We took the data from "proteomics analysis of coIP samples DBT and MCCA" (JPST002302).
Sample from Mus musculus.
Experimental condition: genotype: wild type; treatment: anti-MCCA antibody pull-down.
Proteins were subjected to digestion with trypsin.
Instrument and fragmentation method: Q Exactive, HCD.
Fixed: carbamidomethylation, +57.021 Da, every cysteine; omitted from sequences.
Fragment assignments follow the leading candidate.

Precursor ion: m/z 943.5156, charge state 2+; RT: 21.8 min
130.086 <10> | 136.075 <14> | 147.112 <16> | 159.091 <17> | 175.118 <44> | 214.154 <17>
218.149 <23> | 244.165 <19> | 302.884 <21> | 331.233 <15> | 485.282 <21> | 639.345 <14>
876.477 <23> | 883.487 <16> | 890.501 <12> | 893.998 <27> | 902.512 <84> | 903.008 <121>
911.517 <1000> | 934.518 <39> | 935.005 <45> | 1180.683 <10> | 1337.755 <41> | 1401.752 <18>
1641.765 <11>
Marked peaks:
175.12 y1
1401.75 y14
485.28 b4
1337.76 y14-CH4SO
214.15 a2
911.52 precursor-CH4SO(2+)
934.52 precursor-H2O(2+)
935.01 precursor-NH3(2+)
ID: QISRPSAAGINLM[Oxidation]IGSVR
Confidence: toss-up
Runners-up: none in contention
Measured neutral mass: 1885.017 Da